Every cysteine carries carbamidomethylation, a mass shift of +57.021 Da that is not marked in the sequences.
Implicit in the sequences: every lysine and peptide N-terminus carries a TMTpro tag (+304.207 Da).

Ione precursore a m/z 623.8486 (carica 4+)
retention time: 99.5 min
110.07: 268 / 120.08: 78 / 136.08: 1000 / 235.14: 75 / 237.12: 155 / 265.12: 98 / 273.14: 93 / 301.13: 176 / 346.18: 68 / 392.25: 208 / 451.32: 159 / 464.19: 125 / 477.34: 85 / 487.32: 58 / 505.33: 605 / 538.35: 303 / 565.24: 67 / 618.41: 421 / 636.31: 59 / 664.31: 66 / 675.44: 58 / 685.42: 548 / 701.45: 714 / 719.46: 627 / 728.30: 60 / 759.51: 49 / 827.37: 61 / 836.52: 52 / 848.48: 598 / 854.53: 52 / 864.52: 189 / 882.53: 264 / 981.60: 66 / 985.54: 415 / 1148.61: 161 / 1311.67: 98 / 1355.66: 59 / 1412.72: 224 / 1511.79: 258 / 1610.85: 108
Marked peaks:
| m/z | ion |
|---|---|
| 110.07 | imm H |
| 120.08 | imm F |
| 136.08 | imm Y |
| 237.12 | int TY-CO |
| 265.12 | int TY |
| 273.14 | int YH-CO |
| 301.13 | int YH |
| 392.25 | b1 |
| 451.32 | y1 |
| 464.19 | int YYH |
| 477.34 | a2 |
| 487.32 | b2-H2O |
| 505.33 | b2 |
| 538.35 | y2 |
| 565.24 | int TYYH |
| 618.41 | b3 |
| 685.42 | y3 |
| 701.45 | b4-H2O |
| 719.46 | b4 |
| 848.48 | y4 |
| 854.53 | a5 |
| 864.52 | b5-H2O |
| 882.53 | b5 |
| 981.60 | b6 |
| 985.54 | y5 |
| 1148.61 | y6 |
| 1311.67 | y7 |
| 1412.72 | y8 |
| 1511.79 | y9 |
| 1610.85 | y10 |
Interpretation: SIITYVVTYYHYFSK
Reliability: near certain, 99%
Modifications: only the fixed ones
Elemental formula: C109[13C]14H180N20[15N]4O30
Calculated monoisotopic mass: 2491.3648 Da
Error: +0.2 ppm
Share of listed intensity explained: 93%
Bond coverage: 14 of 14
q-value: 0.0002
From protein: Spectrin beta chain (Sptbn1, A6JQC5)
Protein positions: 265-279
Taxon: Rattus norvegicus
Neutral mass: 2491.365 Da

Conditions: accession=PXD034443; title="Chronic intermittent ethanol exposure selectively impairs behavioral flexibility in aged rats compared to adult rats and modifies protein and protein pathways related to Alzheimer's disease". The origin of the sample is Rattus norvegicus. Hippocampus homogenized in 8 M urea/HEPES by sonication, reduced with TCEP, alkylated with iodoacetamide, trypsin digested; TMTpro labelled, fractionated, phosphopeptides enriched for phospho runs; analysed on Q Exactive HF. Experimental condition: material: hippocampus; time: young adult (8 weeks old at start); tmt mix: ethanol gavage and water gavage rats; fraction: 11. The peptides come from proteins digested with trypsin. Spectra from Q Exactive HF.